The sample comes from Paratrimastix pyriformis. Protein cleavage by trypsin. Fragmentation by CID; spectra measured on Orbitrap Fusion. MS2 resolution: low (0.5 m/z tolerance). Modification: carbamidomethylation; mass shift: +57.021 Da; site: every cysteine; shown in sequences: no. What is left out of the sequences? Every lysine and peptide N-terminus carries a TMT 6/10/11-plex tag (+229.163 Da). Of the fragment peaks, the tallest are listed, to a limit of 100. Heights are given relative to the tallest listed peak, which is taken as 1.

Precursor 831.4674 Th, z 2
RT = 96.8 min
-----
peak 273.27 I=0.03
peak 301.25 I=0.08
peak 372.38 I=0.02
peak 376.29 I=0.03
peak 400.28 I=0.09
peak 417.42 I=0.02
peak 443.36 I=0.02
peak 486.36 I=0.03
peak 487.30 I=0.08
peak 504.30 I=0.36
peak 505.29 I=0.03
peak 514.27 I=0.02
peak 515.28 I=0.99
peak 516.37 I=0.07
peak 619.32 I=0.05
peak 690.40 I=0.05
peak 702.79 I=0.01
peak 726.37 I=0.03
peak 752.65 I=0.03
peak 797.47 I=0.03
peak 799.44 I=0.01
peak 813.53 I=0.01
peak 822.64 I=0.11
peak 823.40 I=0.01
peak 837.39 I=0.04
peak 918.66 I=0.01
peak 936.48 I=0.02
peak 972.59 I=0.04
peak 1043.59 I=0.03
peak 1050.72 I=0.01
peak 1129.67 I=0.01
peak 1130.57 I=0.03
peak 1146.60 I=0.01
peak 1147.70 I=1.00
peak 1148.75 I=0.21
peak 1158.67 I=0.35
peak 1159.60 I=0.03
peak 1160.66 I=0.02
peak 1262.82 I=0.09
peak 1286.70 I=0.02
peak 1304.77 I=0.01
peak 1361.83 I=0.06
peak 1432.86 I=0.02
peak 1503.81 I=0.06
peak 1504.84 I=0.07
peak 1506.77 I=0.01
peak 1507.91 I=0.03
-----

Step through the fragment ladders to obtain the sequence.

The uncharged mass of the precursor at m/z 831.4674 (2+) is 1660.920 Da.

The y-ion series, read from the C-terminus, with a start of 19.018 (water plus a proton):
y1 376.29: +357.27 = K(+229.16)
y2 504.30: +128.01 = Q
y3 619.32: +115.02 = D
y4 690.40: +71.08 = A
y5 837.39: +146.99 = F
y6 936.48: +99.09 = V
y8 1147.70: +211.22 = maybe N + P; order not shown
y9 1262.82: +115.12 = D
y10 1361.83: +99.01 = V
What remains between the final y ion and the whole peptide (MH+)? 300.10 = A with the terminal +229.16

b series (read from the N-terminus; start 1.007, a proton):
b1 301.25: +300.24 = A with the terminal +229.16
b2 400.28: +99.03 = V
b3 515.28: +115.00 = D
b5 726.37: +211.09 = maybe N + P; order not shown
b7 972.59: +246.22 = maybe D + M, or F + V, or M(+15.99) + V; order not shown
b8 1043.59: +71.00 = A
b9 1158.67: +115.08 = D
b10 1286.70: +128.03 = Q
MH+ minus water minus the last b ion: 357.22 = K(+229.16)

These steps get as far as AVD(211.09 Da)VFADQK, leaving the gaps open.

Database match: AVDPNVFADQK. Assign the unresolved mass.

PN weighs 211.096, for the gap of 211.09.
Its calculated mass is 1660.919 Da, and the precursor gives 1660.920.

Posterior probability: 0.99
Matched peaks:
m/z 273.27: a1
m/z 301.25: b1
m/z 372.38: a2
m/z 376.29: y1
m/z 400.28: b2
m/z 486.36: y2-H2O
m/z 487.30: a3 or y2-NH3
m/z 504.30: y2
m/z 505.29: y2 iso1
m/z 515.28: b3
m/z 516.37: b3 iso1
m/z 619.32: y3
m/z 690.40: y4
m/z 726.37: b5
m/z 797.47: a6
m/z 822.64: precursor-H2O^2
m/z 837.39: y5
m/z 936.48: y6
m/z 972.59: b7
m/z 1043.59: b8
m/z 1129.67: y8-H2O
m/z 1147.70: y8
m/z 1148.75: y8 iso1
m/z 1158.67: b9
m/z 1159.60: b9 iso1
m/z 1262.82: y9
m/z 1286.70: b10
m/z 1361.83: y10